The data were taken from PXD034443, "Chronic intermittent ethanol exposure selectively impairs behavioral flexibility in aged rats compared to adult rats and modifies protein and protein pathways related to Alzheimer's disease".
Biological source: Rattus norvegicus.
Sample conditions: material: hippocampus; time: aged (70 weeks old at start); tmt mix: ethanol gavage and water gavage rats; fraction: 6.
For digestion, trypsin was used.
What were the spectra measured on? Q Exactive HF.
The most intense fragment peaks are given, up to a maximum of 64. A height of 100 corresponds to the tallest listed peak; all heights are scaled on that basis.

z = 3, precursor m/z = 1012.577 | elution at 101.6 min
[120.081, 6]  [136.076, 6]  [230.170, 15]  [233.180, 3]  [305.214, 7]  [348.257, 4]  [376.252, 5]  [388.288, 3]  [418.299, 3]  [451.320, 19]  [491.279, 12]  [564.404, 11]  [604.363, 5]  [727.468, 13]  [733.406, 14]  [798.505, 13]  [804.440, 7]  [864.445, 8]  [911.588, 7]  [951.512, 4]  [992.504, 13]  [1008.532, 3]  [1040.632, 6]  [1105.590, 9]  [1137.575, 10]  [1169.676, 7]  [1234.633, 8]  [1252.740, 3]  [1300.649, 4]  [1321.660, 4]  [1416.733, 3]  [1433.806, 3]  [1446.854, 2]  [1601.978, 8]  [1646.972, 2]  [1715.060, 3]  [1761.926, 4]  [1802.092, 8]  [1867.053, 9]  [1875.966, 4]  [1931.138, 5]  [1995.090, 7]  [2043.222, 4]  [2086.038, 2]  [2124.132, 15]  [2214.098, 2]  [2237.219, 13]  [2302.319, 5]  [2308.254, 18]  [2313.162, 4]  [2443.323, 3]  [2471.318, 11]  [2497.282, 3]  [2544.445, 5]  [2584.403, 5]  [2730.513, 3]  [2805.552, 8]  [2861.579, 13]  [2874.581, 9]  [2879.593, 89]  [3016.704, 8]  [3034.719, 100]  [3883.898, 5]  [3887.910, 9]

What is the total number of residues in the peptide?
18 residues.

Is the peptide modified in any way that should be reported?
Yes, modified as follows: a TMTpro tag on the N-terminus, a TMTpro tag on K11 and a TMTpro tag on K18.

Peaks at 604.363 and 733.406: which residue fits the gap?
A gap of 129.043 fits glutamate (E), residue mass 129.043.

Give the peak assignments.
451.320 y1 +K(tmtpro)
564.404 y2 +L
727.468 y3 +Y
798.505 y4 +A
911.588 y5 +L
1040.632 y6 +E
1169.676 y7 +E
1601.978 y8 +K(tmtpro)
1715.060 y9 +L
1802.092 y10 +S
1931.138 y11 +E
376.252 b1 +(tmtpro)-A
491.279 b2 +D
604.363 b3 +L
733.406 b4 +E
864.445 b5 +M
992.504 b6 +Q
1105.590 b7 +I
1234.633 b8 +E
1321.660 b9 +S
1867.053 b11 +LK(tmtpro)
1416.733 b10-H2O
348.257 a1
136.076 imm(Y)
305.214 tag ion

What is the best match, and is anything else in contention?
(tmtpro)-ADLEMQIESLK(tmtpro)EELAYLK(tmtpro)
Conf.: 0.99

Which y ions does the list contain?
y1, y2, y3, y4, y5, y6, y7, y8, y9, y10 and y11.

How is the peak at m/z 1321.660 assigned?
m/z 1321.660 = b9; the first 9 residues (ADLEMQIES), charge 1+.

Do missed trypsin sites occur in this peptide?
The number of missed sites is 1: after K11.